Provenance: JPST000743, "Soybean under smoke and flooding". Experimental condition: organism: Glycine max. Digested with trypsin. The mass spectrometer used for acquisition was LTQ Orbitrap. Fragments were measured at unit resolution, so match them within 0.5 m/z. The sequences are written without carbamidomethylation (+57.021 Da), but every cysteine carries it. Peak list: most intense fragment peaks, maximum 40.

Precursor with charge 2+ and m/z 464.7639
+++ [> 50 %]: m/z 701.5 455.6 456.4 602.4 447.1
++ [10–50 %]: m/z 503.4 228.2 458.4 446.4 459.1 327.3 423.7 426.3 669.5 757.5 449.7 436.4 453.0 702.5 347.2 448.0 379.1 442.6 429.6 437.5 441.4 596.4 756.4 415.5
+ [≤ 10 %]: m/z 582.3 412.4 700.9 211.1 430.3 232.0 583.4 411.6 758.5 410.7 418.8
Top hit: VQVVGVDGR (confidence 99%)
Formula: C39H69N13O13; Theoretical neutral mass: 927.5138 Da; Mass error: -0.6 ppm; Precursor neutral mass: 927.513 Da; Order taken from the database: D7-R9
Fragment matches: 211.1: b2-NH3 | 228.2: b2 | 327.3: b3 | 347.2: y3 | 415.5: y8^2 | 426.3: b4 | 446.4: y4 | 455.6: precursor-H2O^2 | 503.4: y5 | 582.3: b6 | 602.4: y6 | 701.5: y7 | 702.5: y7 13C